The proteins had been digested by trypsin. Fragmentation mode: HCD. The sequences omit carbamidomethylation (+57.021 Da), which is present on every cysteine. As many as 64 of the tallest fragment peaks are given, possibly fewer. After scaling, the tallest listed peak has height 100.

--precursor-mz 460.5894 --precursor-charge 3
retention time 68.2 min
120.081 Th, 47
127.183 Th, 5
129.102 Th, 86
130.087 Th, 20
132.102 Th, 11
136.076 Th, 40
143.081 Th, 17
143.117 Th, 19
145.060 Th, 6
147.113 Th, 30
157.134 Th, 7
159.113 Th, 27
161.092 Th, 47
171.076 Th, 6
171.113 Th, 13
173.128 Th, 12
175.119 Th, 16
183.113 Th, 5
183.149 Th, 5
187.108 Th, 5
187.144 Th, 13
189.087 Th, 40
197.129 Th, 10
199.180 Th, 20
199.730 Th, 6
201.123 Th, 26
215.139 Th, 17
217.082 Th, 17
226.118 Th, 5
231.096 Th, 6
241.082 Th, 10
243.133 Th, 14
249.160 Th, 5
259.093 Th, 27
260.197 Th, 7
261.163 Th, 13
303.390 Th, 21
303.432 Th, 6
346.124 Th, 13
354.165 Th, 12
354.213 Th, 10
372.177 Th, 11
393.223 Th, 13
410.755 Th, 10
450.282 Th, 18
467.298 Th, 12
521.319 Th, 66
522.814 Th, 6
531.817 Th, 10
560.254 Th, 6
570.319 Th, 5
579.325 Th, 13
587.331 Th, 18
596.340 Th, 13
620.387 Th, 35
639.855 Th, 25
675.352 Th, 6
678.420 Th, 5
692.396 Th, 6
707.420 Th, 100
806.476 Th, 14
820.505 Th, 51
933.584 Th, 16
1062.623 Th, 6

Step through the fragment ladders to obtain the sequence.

Neutral mass 1378.746 Da (precursor m/z 460.5894, 3+).

y series read C-terminus first; origin at water plus a proton (19.018):
y1 147.113: +128.095 = K
y3 450.282: +303.169 = a gap consistent with F + R
y4 521.319: +71.037 = A
y5 620.387: +99.068 = V
y6 707.420: +87.033 = S
y7 820.505: +113.085 = L/I
y8 933.584: +113.079 = L/I
y9 1062.623: +129.039 = E
Gap between the last y ion and the whole peptide (MH+): 317.13 = a gap consistent with M + W

b series | from N-terminus | start H+ (1.007):
b2 189.087: +188.080 = a gap consistent with G + M, or S + T
b 560.254: +371.167 = a gap, left open

Given the precursor mass, the b ion at 189.087 and the y ion at 1062.623 break bonds that are 129.05 apart: E

These steps get as far as <188.080>EELLSVA<303.169>K, leaving the gaps open. I and L are not distinguished.

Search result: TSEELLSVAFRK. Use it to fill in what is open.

The gap of 188.080 is TS, calculated 188.080.
The gap of 303.169 is FR, calculated 303.170.
The peptide's calculated mass is 1378.746 Da.

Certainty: very high, 99%
Interpreted peaks: {"y6": 707.420, "y1-H2O": 129.102, "y4": 521.319, "y7": 820.505, "imm(F)": 120.081, "a2": 161.092, "b2": 189.087, "y5": 620.387, "y1": 147.113, "EE internal": 259.093, "SV-CO internal": 159.113, "LS internal": 201.123, "y11^2": 639.855, "y1-NH3": 130.087, "VA-CO internal": 143.117, "y3": 450.282, "y10-H2O^2": 587.331, "EL-CO internal": 215.139, "SE internal": 217.082, "y8": 933.584, "EL internal": 243.133, "y4^2": 261.163, "VA internal": 171.113, "y10^2": 596.340, "SEE internal": 346.124, "y8^2": 467.298, "LS-CO internal": 173.128, "EEL-H2O internal": 354.165, "EEL internal": 372.177, "y7^2": 410.755, "y6^2": 354.213, "y9^2": 531.817, "EE-H2O internal": 241.082, "y9": 1062.623, "EE-CO internal": 231.096, "b2-H2O": 171.076, "y9-H2O^2": 522.814, "b5": 560.254, "SV internal": 187.108, "LS-H2O internal": 183.113}